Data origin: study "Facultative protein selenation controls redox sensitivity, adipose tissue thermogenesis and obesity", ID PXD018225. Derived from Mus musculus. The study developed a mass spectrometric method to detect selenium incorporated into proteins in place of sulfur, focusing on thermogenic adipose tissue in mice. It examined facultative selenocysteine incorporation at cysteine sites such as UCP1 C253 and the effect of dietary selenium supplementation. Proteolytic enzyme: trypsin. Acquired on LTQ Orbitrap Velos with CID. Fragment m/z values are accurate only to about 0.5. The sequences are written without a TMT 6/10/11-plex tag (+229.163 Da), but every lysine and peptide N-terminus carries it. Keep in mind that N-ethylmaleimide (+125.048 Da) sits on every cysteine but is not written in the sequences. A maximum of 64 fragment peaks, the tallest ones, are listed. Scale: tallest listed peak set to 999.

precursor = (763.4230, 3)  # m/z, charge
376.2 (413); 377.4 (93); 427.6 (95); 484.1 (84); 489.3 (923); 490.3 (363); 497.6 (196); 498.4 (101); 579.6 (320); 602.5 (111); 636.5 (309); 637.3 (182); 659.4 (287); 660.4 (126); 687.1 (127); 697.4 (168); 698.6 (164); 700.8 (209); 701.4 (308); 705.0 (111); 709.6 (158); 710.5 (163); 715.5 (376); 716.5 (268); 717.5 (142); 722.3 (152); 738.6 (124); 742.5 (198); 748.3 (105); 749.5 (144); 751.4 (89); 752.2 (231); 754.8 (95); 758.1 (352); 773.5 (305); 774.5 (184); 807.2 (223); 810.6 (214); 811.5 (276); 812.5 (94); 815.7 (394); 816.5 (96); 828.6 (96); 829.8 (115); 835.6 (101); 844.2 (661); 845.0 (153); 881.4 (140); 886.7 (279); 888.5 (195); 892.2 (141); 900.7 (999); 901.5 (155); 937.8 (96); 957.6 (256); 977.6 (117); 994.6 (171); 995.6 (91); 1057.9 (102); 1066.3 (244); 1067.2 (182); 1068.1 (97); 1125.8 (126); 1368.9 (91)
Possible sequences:
1) RGPCIIYNEDNGIIK: 0.99
Mods: only the fixed ones
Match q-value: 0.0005
Protein: Large ribosomal subunit protein uL4 (Rpl4, Q9D8E6)
Protein's organism: Mus musculus
Fragment ions: 376.2 -> y1+; 377.4 -> y1+ isotope; 489.3 -> y2+; 490.3 -> y2+ isotope; 579.6 -> b7++; 602.5 -> y3+; 636.5 -> b8++; 659.4 -> y4+; 660.4 -> y4+ isotope; 700.8 -> b9++; 749.5 -> b10-H2O++; 773.5 -> y5+; 774.5 -> y5+ isotope; 815.7 -> b11++; 844.2 -> b12++; 881.4 -> b5+; 888.5 -> y6+; 900.7 -> b13++; 994.6 -> b6+; 995.6 -> b6+ isotope